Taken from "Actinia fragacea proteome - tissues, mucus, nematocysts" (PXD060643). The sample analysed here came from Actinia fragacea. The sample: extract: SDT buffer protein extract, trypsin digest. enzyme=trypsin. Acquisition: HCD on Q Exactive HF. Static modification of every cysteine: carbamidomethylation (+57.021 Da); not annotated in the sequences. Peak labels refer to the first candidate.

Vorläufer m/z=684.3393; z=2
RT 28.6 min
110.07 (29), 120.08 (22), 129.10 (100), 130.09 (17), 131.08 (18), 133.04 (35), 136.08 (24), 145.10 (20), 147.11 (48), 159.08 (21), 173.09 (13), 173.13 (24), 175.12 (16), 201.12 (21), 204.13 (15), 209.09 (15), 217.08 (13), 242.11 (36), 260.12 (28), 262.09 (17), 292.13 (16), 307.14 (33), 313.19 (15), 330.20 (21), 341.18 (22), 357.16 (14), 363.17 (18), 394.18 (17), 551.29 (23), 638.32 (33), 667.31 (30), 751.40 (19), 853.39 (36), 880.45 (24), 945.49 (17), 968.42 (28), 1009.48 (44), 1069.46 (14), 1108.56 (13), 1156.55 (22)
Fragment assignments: y1-H2O = 129.10; y1-NH3 = 130.09; a2 = 131.08; y1 = 147.11; b2 = 159.08; b3-H2O = 242.11; b3 = 260.12; b4-H2O = 341.18; y5 = 551.29; y6 = 638.32; y7 = 751.40; y8 = 880.45; y9-CH4SO = 945.49; y9 = 1009.48; y10 = 1108.56
Peptide call: SATVEELSGTM[Oxidation]VK - 0.99
Modifications: oxidation on M11 | Molecular formula: C56H98N14O23S | Calculated mass: 1366.6650 Da | Error: -0.7 ppm | Cleavages seen: 8 of 12 | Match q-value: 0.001 | Source protein: Phosphotriesterase-related protein-like (LOC116288814, A0A6P8H7Q8) | Precursor neutral mass: 1366.664 Da | Order taken from the database: S1-A2, G9-V12